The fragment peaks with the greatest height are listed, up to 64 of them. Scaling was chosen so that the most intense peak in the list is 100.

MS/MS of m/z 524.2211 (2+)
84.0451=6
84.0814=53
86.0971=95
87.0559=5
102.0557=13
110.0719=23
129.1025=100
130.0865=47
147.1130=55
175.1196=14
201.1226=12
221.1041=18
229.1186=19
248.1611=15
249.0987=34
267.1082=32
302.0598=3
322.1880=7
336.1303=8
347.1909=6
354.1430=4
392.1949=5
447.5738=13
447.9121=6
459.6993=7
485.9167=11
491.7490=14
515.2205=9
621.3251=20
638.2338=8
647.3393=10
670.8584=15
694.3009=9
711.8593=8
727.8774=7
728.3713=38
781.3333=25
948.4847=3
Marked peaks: 147.1130: y1 | 392.1949: y3 | 694.3009: y6 | 781.3333: y7 | 459.6993: y8^2 | 267.1082: b2 | 354.1430: b3 | 129.1025: y1-18 | 130.0865: y1-17 | 249.0987: b2-18 | 336.1303: b3-18 | 638.2338: b6-18 | 102.0557: a1 | 515.2205: parent-18^2 | 84.0451: immonium E-18 | 84.0814: immonium K-17 | 87.0559: immonium N | 110.0719: immonium H
Sequences that fit:
- EHSGMNMNK (confidence 99%)
Modifications: none | Error: +0.3 ppm | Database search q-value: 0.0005 | From protein: RNA binding motif protein 6 (Rbm6, S4R1W5) | Location: 304-312 | Organism: Mus musculus | Precursor neutral mass: 1046.428 Da | Residues whose order the peaks leave open: G4-N6, M7-N8

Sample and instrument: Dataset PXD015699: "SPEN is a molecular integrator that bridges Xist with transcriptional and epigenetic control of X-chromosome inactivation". The sample originates from Mus musculus. Sample details: material: nuclear extract; extract: GFP-trap immunoprecipitate. The digestion used trypsin. Fragmentation: HCD; instrument: Q Exactive HF-X.